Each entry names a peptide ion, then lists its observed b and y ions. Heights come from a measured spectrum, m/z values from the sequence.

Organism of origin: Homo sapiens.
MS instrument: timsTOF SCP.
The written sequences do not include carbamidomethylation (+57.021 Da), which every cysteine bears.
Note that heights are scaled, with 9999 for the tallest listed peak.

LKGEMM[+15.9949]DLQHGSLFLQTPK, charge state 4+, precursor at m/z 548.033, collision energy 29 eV
<peaks>
m/z 473.272 (I=9999) <y4>
m/z 672.308 (I=9228) <b12++>
m/z 345.213 (I=8075) <y3>
m/z 586.356 (I=7821) <y5>
m/z 733.424 (I=7372) <y6>
m/z 628.792 (I=6860) <b11++>
m/z 244.166 (I=6601) <y2>
m/z 815.917 (I=6474) <y14++>
m/z 728.850 (I=5639) <b13++>
m/z 564.314 (I=5449) <y10++>
m/z 802.384 (I=5063) <b14++>
m/z 990.562 (I=4487) <y9>
m/z 846.508 (I=4357) <y7>
m/z 742.399 (I=4231) <y13++>
m/z 559.291 (I=4167) <b5>
m/z 934.437 (I=4167) <b8>
m/z 1127.621 (I=3076) <y10>
m/z 821.353 (I=2885) <b7>
m/z 600.281 (I=2820) <b10++>
m/z 428.250 (I=1731) <b4>
m/z 684.885 (I=641) <y12++>
</peaks>

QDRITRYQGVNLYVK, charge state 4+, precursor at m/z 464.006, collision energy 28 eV
<peaks>
m/z 559.789 (I=9999) <b9++>
m/z 409.245 (I=6884) <y3>
m/z 727.412 (I=6152) <y12++>
m/z 666.344 (I=5263) <b11++>
m/z 609.323 (I=4858) <b10++>
m/z 385.717 (I=4614) <b6++>
m/z 467.249 (I=4533) <b7++>
m/z 531.278 (I=4089) <b8++>
m/z 636.372 (I=4089) <y5>
m/z 246.181 (I=3806) <y2>
m/z 614.326 (I=3156) <b5>
m/z 400.194 (I=2712) <b3>
m/z 522.329 (I=2671) <y4>
</peaks>

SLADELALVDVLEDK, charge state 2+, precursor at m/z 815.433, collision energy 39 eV
<peaks>
m/z 700.351 (I=9999) <b7>
m/z 516.230 (I=8954) <b5>
m/z 1001.551 (I=8305) <y9>
m/z 817.430 (I=7997) <y7>
m/z 930.514 (I=7651) <y8>
m/z 718.362 (I=7304) <y6>
m/z 387.187 (I=6606) <b4>
m/z 504.266 (I=6523) <y4>
m/z 391.182 (I=4043) <y3>
m/z 272.160 (I=3957) <b3>
m/z 603.335 (I=3479) <y5>
m/z 912.504 (I=3435) <b9>
m/z 262.140 (I=3086) <y2>
m/z 1027.531 (I=2739) <b10>
m/z 1114.635 (I=2391) <y10>
m/z 629.314 (I=2130) <b6>
m/z 1429.742 (I=1826) <y13>
m/z 1243.678 (I=1434) <y11>
m/z 813.435 (I=391) <b8>
</peaks>